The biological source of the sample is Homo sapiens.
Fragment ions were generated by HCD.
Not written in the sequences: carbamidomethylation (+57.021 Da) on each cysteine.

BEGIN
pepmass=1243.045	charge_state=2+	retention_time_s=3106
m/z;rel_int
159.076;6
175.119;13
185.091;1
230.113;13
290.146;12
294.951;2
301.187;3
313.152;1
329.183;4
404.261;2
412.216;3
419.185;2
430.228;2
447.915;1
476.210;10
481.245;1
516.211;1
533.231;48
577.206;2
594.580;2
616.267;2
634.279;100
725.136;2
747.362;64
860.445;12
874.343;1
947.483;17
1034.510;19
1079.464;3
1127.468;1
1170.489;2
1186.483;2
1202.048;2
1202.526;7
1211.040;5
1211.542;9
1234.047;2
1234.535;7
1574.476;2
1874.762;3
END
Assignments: {"y1 +R": 175.119, "y2 +D": 290.146, "y3 +E": 419.185, "y4 +G": 476.210, "y5 +G": 533.231, "y6 +T": 634.279, "y7 +I": 747.362, "y8 +I": 860.445, "y9 +S": 947.483, "y10 +S": 1034.510, "b4": 329.183, "y6-H2O": 616.267, "a4": 301.187, "parent-H2O 2+": 1234.047, "parent-NH3 2+": 1234.535, "internal-TG": 159.076}
Candidate peptides:
  GAVTCIWMN(+0.98)EQCSSIITGGEDR (confidence 0.60)
  GAVTCIWMNEQ(+0.98)CSSIITGGEDR (confidence 0.30)
  GAVTCIWMNEQCSSIITGGEDR via the M+1 peak (confidence 0.10)
Organism: Homo sapiens